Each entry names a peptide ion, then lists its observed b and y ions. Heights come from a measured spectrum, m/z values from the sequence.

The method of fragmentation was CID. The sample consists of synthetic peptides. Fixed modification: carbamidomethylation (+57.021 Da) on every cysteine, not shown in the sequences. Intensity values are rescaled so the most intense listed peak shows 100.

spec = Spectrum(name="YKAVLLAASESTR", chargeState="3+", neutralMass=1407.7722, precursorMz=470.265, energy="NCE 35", peaks=[(175.119, 9, "y1"), (231.639, 2, "b4++"), (246.624, 1, "y4++"), (276.167, 10, "y2"), (288.181, 3, "b5++"), (290.140, 24, "y5++"), (292.166, 7, "b2"), (325.659, 28, "y6++"), (344.723, 27, "b6++"), (361.177, 22, "y7++"), (363.199, 49, "y3"), (380.242, 42, "b7++"), (415.760, 100, "b8++"), (417.719, 11, "y8++"), (459.276, 34, "b9++"), (462.271, 13, "b4"), (474.261, 2, "y9++"), (492.241, 42, "y4"), (523.796, 54, "y10++"), (559.314, 9, "y11++"), (567.314, 20, "b11++"), (575.355, 22, "b5"), (579.273, 74, "y5"), (617.838, 10, "b12++"), (623.362, 3, "y12++"), (650.310, 34, "y6"), (688.439, 30, "b6"), (721.348, 16, "y7"), (759.476, 29, "b7"), (830.513, 12, "b8"), (917.545, 2, "b9")])

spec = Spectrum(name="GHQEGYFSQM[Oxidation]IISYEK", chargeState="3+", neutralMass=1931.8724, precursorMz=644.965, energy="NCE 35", peaks=[(195.088, 1, "b2"), (276.155, 7, "y2"), (323.146, 2, "b3"), (376.713, 2, "y6++"), (410.175, 6, "b7++"), (439.219, 27, "y3"), (450.231, 10, "y7++"), (452.189, 3, "b4"), (453.691, 8, "b8++"), (509.210, 11, "b5"), (514.260, 16, "y8++"), (517.720, 14, "b9++"), (526.251, 87, "y4"), (557.776, 37, "y9++"), (591.238, 37, "b10++"), (631.310, 40, "y10++"), (639.335, 33, "y5"), (647.780, 2, "b11++"), (672.274, 29, "b6"), (704.322, 100, "b12++"), (712.842, 3, "y11++"), (741.353, 6, "y12++"), (747.838, 35, "b13++"), (752.419, 41, "y6"), (819.342, 31, "b7"), (829.369, 21, "b14++"), (869.903, 5, "y14++"), (893.891, 61, "b15++"), (899.454, 38, "y7"), (906.374, 9, "b8"), (1027.513, 8, "y8"), (1034.433, 6, "b9"), (1114.545, 10, "y9"), (1181.468, 2, "b10"), (1261.613, 1, "y10")])

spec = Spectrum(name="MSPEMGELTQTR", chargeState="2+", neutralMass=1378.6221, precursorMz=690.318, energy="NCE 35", peaks=[(276.167, 2, "y2"), (404.225, 3, "y3"), (445.175, 1, "b4"), (505.273, 6, "y4"), (576.216, 3, "b5"), (581.282, 100, "y10++"), (618.357, 4, "y5"), (624.798, 5, "y11++"), (747.400, 2, "y6"), (762.280, 2, "b7"), (804.421, 10, "y7"), (875.364, 3, "b8"), (935.461, 5, "y8"), (976.411, 2, "b9"), (1104.470, 2, "b10"), (1161.557, 3, "y10")])

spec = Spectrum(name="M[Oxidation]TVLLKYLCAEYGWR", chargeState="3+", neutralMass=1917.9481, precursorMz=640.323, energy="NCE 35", peaks=[(249.090, 14, "b2"), (291.145, 2, "y4++"), (348.159, 9, "b3"), (351.715, 1, "b6++"), (355.666, 2, "y5++"), (361.198, 5, "y2"), (391.185, 3, "y6++"), (418.220, 19, "y3"), (433.246, 2, "b7++"), (461.243, 6, "b4"), (471.200, 10, "y7++"), (489.788, 4, "b8++"), (527.742, 5, "y8++"), (569.804, 8, "b9++"), (574.327, 11, "b5"), (581.283, 29, "y4"), (605.322, 8, "b10++"), (609.274, 14, "y9++"), (669.843, 9, "b11++"), (673.322, 17, "y10++"), (702.422, 1, "b6"), (710.326, 16, "y5"), (729.864, 37, "y11++"), (751.375, 8, "b12++"), (779.886, 2, "b13++"), (781.363, 23, "y6"), (786.406, 100, "y12++"), (835.940, 55, "y13++"), (865.485, 5, "b7"), (872.925, 2, "b14++"), (886.464, 9, "y14++"), (941.393, 15, "y7"), (978.569, 5, "b8"), (1054.477, 2, "y8"), (1138.600, 2, "b9")])

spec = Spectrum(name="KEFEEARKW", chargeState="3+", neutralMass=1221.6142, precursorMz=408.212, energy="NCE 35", peaks=[(129.576, 1, "b2++"), (205.097, 11, "y1"), (258.145, 3, "b2"), (280.669, 100, "y4++"), (345.190, 19, "y5++"), (483.246, 27, "y7++"), (489.293, 1, "y3"), (509.769, 37, "b8++"), (534.256, 3, "b4"), (547.767, 50, "y8++"), (560.330, 3, "y4"), (663.298, 9, "b5"), (689.373, 1, "y5")])

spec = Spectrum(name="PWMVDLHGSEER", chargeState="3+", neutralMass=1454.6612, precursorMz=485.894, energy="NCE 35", peaks=[(175.119, 3, "y1"), (284.139, 20, "b2"), (304.162, 15, "y2"), (357.662, 16, "y6++"), (414.204, 100, "y7++"), (415.180, 8, "b3"), (433.204, 2, "y3"), (440.213, 11, "b7++"), (468.723, 7, "b8++"), (471.717, 6, "y8++"), (512.239, 2, "b9++"), (514.248, 4, "b4"), (520.236, 3, "y4"), (521.252, 13, "y9++"), (576.761, 8, "b10++"), (577.258, 44, "y5"), (586.772, 57, "y10++"), (629.275, 46, "b5"), (641.282, 3, "b11++"), (679.812, 39, "y11++"), (714.317, 5, "y6"), (742.359, 4, "b6"), (827.401, 1, "y7"), (942.428, 2, "y8")])

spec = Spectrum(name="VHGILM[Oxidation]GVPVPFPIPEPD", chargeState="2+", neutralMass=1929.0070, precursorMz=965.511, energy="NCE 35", peaks=[(457.193, 44, "y4"), (520.324, 2, "b5"), (667.360, 30, "b6"), (724.381, 4, "b7"), (737.418, 6, "b14++"), (785.944, 1, "b15++"), (814.398, 2, "y7"), (823.449, 76, "b8"), (850.466, 29, "b16++"), (898.992, 3, "b17++"), (911.451, 57, "y8"), (920.502, 2, "b9"), (1019.571, 69, "b10"), (1107.572, 62, "y10"), (1116.623, 1, "b11"), (1263.662, 47, "y12"), (1410.697, 5, "y13"), (1473.829, 100, "b14"), (1699.924, 7, "b16")])

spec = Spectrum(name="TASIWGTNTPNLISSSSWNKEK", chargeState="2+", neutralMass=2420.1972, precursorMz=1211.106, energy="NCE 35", peaks=[(404.250, 3, "y3"), (518.293, 3, "y4"), (559.287, 2, "b5"), (616.309, 5, "b6"), (639.838, 2, "y11++"), (696.859, 2, "y12++"), (704.373, 15, "y5"), (717.357, 2, "b7"), (745.386, 8, "y13++"), (791.405, 15, "y6"), (795.910, 5, "y14++"), (852.931, 5, "y15++"), (878.437, 20, "y7"), (903.455, 6, "y16++"), (931.966, 17, "y17++"), (932.447, 20, "b9"), (965.469, 23, "y8"), (1025.005, 34, "y18++"), (1029.500, 34, "b10"), (1052.501, 82, "y9"), (1073.532, 3, "b20++"), (1081.547, 14, "y19++"), (1125.063, 42, "y20++"), (1138.053, 23, "b21++"), (1143.543, 6, "b11"), (1160.582, 11, "y21++"), (1165.585, 32, "y10"), (1256.627, 8, "b12"), (1278.669, 11, "y11"), (1369.711, 14, "b13"), (1392.712, 15, "y12"), (1489.765, 100, "y13"), (1543.775, 3, "b15"), (1590.812, 23, "y14"), (1630.807, 3, "b16"), (1704.855, 22, "y15"), (1717.839, 2, "b17"), (1805.903, 6, "y16"), (1862.924, 35, "y17")])

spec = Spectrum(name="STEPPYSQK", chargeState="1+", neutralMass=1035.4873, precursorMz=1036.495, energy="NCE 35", peaks=[(362.203, 2, "y3"), (525.267, 1, "y4"), (622.320, 6, "y5"), (675.298, 3, "b6"), (719.372, 100, "y6"), (762.330, 7, "b7"), (848.415, 4, "y7"), (890.389, 7, "b8")])

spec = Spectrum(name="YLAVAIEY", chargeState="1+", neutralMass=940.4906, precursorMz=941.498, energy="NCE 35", peaks=[(277.155, 2, "b2"), (348.192, 8, "b3"), (424.208, 2, "y3"), (447.260, 7, "b4"), (495.245, 6, "y4"), (518.297, 32, "b5"), (594.313, 8, "y5"), (631.381, 82, "b6"), (665.350, 5, "y6"), (760.424, 100, "b7"), (778.435, 1, "y7")])

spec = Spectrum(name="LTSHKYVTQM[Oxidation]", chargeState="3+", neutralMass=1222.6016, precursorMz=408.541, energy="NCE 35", peaks=[(166.053, 19, "y1"), (215.139, 7, "b2"), (294.112, 2, "y2"), (365.698, 12, "b6++"), (393.197, 5, "y6++"), (395.159, 8, "y3"), (415.232, 12, "b7++"), (439.230, 3, "b4"), (465.756, 14, "b8++"), (494.228, 2, "y4"), (505.242, 22, "y8++"), (529.785, 100, "b9++"), (555.766, 25, "y9++")])

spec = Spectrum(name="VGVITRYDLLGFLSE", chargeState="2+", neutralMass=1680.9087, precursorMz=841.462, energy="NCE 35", peaks=[(348.177, 16, "y3"), (495.245, 6, "y4"), (552.266, 23, "y5"), (565.832, 3, "b10++"), (594.343, 5, "b11++"), (626.398, 11, "b6"), (665.350, 25, "y6"), (667.877, 57, "b12++"), (713.882, 1, "y12++"), (724.419, 48, "b13++"), (763.417, 1, "y13++"), (767.935, 26, "b14++"), (778.435, 13, "y7"), (789.462, 9, "b7"), (791.927, 1, "y14++"), (893.461, 4, "y8"), (904.489, 15, "b8"), (1017.573, 36, "b9"), (1056.525, 7, "y9"), (1130.657, 100, "b10"), (1187.678, 23, "b11"), (1212.626, 5, "y10"), (1313.674, 5, "y11"), (1334.747, 46, "b12"), (1426.758, 1, "y12"), (1447.831, 12, "b13")])

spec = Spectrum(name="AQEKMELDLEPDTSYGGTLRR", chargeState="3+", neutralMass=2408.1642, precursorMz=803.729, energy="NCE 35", peaks=[(329.146, 3, "b3"), (330.201, 2, "y6++"), (359.165, 1, "b6++"), (455.249, 2, "y8++"), (457.241, 3, "b4"), (473.221, 1, "b8++"), (505.773, 46, "y9++"), (529.763, 1, "b9++"), (545.352, 2, "y4"), (563.286, 1, "y10++"), (588.281, 8, "b5"), (594.284, 2, "b10++"), (602.373, 4, "y5"), (611.812, 49, "y11++"), (642.811, 3, "b11++"), (659.395, 2, "y6"), (676.334, 6, "y12++"), (700.324, 2, "b12++"), (717.324, 7, "b6"), (732.876, 72, "y13++"), (750.848, 3, "b13++"), (790.389, 23, "y14++"), (794.364, 15, "b14++"), (830.408, 3, "b7"), (846.931, 33, "y15++"), (909.490, 1, "y8"), (911.453, 50, "y16++"), (945.435, 12, "b8"), (976.973, 100, "y17++"), (983.441, 1, "b18++"), (1010.538, 9, "y9"), (1039.983, 5, "b19++"), (1041.020, 34, "y18++"), (1058.519, 3, "b9"), (1105.542, 48, "y19++"), (1118.034, 6, "b20++"), (1169.571, 2, "y20++"), (1187.561, 11, "b10"), (1222.617, 2, "y11"), (1399.641, 5, "b12")])

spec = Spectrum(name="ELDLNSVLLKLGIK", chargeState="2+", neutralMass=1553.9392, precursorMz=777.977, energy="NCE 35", peaks=[(317.218, 25, "y3"), (358.161, 15, "b3"), (430.302, 45, "y4"), (485.837, 10, "y9++"), (542.858, 20, "y10++"), (558.397, 60, "y5"), (585.288, 10, "b5"), (599.400, 100, "y11++"), (619.871, 5, "b11++"), (648.382, 15, "b12++"), (656.914, 85, "y12++"), (671.481, 50, "y6"), (672.320, 25, "b6"), (704.924, 10, "b13++"), (713.456, 50, "y13++"), (771.388, 15, "b7"), (784.565, 70, "y7"), (883.634, 40, "y8"), (884.472, 40, "b8"), (970.666, 80, "y9"), (997.556, 20, "b9"), (1084.709, 80, "y10"), (1125.651, 5, "b10"), (1197.793, 20, "y11"), (1238.735, 20, "b11"), (1295.757, 20, "b12"), (1312.820, 20, "y12"), (1408.841, 20, "b13")])